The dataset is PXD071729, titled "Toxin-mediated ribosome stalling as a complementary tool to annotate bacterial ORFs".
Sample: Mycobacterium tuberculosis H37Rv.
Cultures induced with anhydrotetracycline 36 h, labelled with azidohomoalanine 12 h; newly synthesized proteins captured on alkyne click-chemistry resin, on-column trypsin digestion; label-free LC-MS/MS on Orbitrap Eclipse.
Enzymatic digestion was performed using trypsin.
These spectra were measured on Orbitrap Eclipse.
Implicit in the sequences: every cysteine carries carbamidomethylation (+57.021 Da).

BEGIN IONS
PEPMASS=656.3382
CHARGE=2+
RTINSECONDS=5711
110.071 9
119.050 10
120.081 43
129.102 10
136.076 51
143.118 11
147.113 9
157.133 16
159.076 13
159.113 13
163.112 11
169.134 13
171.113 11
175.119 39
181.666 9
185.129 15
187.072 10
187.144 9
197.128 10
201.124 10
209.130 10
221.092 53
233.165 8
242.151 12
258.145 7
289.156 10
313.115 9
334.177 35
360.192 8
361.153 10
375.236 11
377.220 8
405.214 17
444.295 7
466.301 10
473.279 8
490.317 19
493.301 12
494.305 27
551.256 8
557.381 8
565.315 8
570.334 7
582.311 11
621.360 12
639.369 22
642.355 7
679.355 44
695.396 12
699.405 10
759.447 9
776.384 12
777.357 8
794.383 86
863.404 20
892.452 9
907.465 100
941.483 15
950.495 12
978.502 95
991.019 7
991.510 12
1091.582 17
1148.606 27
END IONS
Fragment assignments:
y1 +R: 175.119
y3 +SI: 375.236
y4 +W[+3.9949]: 565.315
y5 +N: 679.355
y6 +D: 794.383
y7 +L: 907.465
y8 +A: 978.502
y9 +L: 1091.582
y10 +G: 1148.606
b2 +YG: 221.092
b3 +L: 334.177
b4 +A: 405.214
y6-NH3: 777.357
a4: 377.220
internal-GL-CO: 143.118
internal-LA-CO: 157.133
internal-GL: 171.113
internal-LA: 185.129
internal-SI: 201.124
internal-GLA: 242.151
imm. Y: 136.076
Potential peptides:
* YGLALDNW[+3.9949]SIR - highly likely, 90%
Elemental formula: C59H90N16O18
Calculated monoisotopic mass: 1310.6619 Da
Error: -0.0 ppm
Cleavages seen: 9 of 10
Neutral mass: 1310.662 Da
Order not fixed by the main ion series: S9-I10